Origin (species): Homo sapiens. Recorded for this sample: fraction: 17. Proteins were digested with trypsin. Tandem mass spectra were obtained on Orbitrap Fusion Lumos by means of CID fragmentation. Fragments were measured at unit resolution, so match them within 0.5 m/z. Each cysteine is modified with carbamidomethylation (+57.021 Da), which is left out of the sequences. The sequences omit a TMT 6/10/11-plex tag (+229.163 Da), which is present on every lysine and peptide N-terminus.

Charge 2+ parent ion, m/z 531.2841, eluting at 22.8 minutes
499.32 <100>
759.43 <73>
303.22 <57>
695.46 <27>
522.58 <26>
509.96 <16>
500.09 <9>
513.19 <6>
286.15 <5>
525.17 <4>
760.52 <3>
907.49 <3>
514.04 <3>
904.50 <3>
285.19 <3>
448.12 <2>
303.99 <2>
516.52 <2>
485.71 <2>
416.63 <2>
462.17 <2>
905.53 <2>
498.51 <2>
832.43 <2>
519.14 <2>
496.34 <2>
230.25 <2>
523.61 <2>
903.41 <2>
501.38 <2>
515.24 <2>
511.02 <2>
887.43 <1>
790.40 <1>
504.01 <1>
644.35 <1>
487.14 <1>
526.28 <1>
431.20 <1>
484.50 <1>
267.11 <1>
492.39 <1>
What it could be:
- GPM[Oxidation]IDQR [toss-up, 60%]
- GPM[Oxidation]LDQR [long shot, 30%]
Precursor neutral mass: 1060.554 Da
Peak assignments (top candidate): 303.22 [y2]; 759.43 [b5]; 285.19 [y2-H2O]; 286.15 [y2-NH3]; 522.58 [precursor-H2O^2]; 760.52 [b5+i]